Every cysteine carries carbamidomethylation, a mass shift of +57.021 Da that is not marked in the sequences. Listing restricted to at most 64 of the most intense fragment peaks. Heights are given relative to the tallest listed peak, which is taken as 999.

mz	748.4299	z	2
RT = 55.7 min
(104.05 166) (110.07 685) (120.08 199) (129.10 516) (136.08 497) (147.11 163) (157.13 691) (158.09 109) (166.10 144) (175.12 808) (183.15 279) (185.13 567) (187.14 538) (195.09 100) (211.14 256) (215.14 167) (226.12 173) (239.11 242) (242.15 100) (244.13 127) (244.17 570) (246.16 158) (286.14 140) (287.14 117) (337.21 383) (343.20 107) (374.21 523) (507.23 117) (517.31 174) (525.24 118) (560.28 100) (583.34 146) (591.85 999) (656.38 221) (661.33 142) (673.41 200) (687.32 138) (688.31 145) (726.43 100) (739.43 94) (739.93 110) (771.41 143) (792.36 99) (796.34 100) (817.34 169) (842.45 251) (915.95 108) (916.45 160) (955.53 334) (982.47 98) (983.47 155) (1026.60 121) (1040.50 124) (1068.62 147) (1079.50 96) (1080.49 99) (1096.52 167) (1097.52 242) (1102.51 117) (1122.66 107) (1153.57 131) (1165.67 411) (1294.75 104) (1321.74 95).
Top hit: ALEPLLADRLTQR
Confidence: 0.90
Calculated monoisotopic mass: 1494.8518 Da
Precursor error: -4.4 ppm
Explained intensity: 36%
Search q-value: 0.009
Residues whose order the peaks leave open: A1-L2, P4-D8, L10-Q12
Peak annotations:
a(2)	157.13
y(1)-NH3	158.09
y(1)	175.12
b(2)	185.13
int LTQ	343.20
y(4)	517.31
y(10)-NH3²⁺	583.34
y(10)²⁺	591.85
y(5)	673.41
precursor-H2O²⁺	739.43
precursor-NH3²⁺	739.93
y(6)-NH3	771.41
y(7)-NH3	842.45
y(8)-NH3	955.53
y(9)-NH3	1068.62
y(10)-NH3	1165.67
b(12)	1321.74

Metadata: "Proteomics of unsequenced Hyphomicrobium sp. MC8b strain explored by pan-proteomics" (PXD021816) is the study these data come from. The sample was prepared from Hyphomicrobium sp. MC8b. Conditions of this sample: strain: MC8b; material: cells; medium: mineral minimal medium; time: exponential phase; genome: PRJEB40967. The enzyme used for digestion was trypsin. Analysis was carried out on Q Exactive HF.